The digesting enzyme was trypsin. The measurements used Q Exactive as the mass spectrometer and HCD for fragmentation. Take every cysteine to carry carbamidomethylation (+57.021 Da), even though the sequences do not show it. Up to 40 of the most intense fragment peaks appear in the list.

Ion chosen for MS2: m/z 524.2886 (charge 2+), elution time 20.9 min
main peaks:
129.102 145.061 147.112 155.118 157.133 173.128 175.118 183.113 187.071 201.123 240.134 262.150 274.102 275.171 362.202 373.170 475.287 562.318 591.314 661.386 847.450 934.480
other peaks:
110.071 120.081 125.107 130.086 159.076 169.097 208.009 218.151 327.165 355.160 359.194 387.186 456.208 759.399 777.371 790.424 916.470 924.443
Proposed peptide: LSGEVSISGAK
Reliability: 99%
Modified residues: none
Molecular formula: C44H78N12O17
Calculated monoisotopic mass: 1046.5608 Da
Mass error: +1.8 ppm
Explained intensity: 79%
Backbone bonds with an ion: 10 of 10
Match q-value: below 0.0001
Order not shown by the fragments: none
Marked peaks:
mz,ion
147.11,y1
218.15,y2
275.17,y3
362.20,y4
475.29,y5
562.32,y6
661.39,y7
790.42,y8
847.45,y9
934.48,y10
201.12,b2
387.19,b4
129.10,y1-18
130.09,y1-17
916.47,y10-18
183.11,b2-18
240.13,b3-18
173.13,a2
359.19,a4
145.06,int(SG)
159.08,int(GE-28)
187.07,int(GE)
274.10,int(SGE)
373.17,int(SGEV)